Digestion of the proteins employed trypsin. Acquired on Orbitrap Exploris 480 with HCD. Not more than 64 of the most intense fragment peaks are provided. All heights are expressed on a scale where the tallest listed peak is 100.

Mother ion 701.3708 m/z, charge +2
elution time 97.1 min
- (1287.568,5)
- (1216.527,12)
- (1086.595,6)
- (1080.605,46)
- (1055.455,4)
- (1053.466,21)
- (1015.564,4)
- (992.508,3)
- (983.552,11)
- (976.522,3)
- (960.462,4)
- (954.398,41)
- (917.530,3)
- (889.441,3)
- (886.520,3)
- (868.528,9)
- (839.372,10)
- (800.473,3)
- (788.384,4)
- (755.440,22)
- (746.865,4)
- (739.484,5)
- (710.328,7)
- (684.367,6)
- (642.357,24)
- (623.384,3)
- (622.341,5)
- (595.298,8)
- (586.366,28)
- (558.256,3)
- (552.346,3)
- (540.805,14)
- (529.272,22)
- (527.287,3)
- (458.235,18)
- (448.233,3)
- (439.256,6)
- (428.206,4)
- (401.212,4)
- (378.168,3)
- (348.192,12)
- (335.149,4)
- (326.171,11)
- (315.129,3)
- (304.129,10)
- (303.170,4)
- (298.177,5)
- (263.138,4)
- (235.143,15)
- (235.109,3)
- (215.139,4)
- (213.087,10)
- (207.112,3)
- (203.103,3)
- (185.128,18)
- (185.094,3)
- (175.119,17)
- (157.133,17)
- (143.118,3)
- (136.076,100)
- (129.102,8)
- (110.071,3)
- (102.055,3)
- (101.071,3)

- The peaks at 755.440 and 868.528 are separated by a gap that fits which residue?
  Peak-to-peak difference 113.088; matches leucine or isoleucine (L/I), residue mass 113.084.

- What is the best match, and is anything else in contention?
  ASYPDILLAGPER
Confidence: secure

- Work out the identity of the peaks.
  - y1, 175.119
- y3, 401.212
- y4, 458.235
- y5, 529.272
- y6, 642.357
- y7, 755.440
- y8, 868.528
- y9, 983.552
- y10, 1080.605
- y10 2+, 540.805
- y11 2+, 622.341
- b3-H2O, 304.129
- int(PD), 213.087
- int(PDI), 326.171
- int(PDIL), 439.256
- Imm-E, 102.055
- Imm-Y, 136.076
Looks chimeric with: LAYVDEDFLC[Carbamidomethyl]R (2+), giving b2 185.128, y2 335.149, b3 348.192, y3 448.233, y4 595.298, y5 710.328, y6 839.372, y7 954.398, y8 1053.466, y9 1216.527, y10 1287.568